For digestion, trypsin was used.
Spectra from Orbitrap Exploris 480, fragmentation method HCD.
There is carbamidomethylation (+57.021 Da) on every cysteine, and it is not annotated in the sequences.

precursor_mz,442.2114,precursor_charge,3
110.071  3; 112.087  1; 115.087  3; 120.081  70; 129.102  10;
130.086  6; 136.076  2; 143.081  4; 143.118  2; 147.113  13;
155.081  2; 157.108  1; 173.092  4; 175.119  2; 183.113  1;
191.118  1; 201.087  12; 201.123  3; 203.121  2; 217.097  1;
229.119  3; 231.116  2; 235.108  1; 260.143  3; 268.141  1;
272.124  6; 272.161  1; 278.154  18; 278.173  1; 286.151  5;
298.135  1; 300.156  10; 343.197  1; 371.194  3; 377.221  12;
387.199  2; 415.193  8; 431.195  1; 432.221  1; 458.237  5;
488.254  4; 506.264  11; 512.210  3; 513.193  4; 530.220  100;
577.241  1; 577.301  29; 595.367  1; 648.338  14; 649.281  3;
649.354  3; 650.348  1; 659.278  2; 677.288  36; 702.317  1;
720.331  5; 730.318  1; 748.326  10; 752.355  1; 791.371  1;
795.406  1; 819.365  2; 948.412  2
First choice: REEDFAAEVMK 0.99
Mods: none | Elemental formula: C56H89N15O20S | Mass error: -0.4 ppm | Bond coverage: 9 of 10 | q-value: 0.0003 | Measured neutral mass: 1323.612 Da | Order not fixed by the main ion series: R1-E2
Peak annotations: 147.113 y1, 278.154 y2, 377.221 y3, 506.264 y4, 577.301 y5, 648.338 y6, 795.406 y7, 286.151 b2, 415.193 b3, 530.220 b4, 677.288 b5, 748.326 b6, 819.365 b7, 948.412 b8, 129.102 y1-H2O, 130.086 y1-NH3, 260.143 y2-H2O, 488.254 y4-H2O, 268.141 b2-H2O, 512.210 b4-H2O, 513.193 b4-NH3, 659.278 b5-H2O, 730.318 b6-H2O, 387.199 a3, 720.331 a6, 791.371 a7, 115.087 int(AA-CO), 143.081 int(AA), 173.092 int(AE-CO), 201.087 int(AE), 201.123 int(EV-CO), 203.121 int(VM-CO), 229.119 int(EV), 231.116 int(VM), 272.124 int(AAE), 300.156 int(AEV), 371.194 int(AAEV), 431.195 int(AEVM), 112.087 imm(R-NH3), 120.081 imm(F)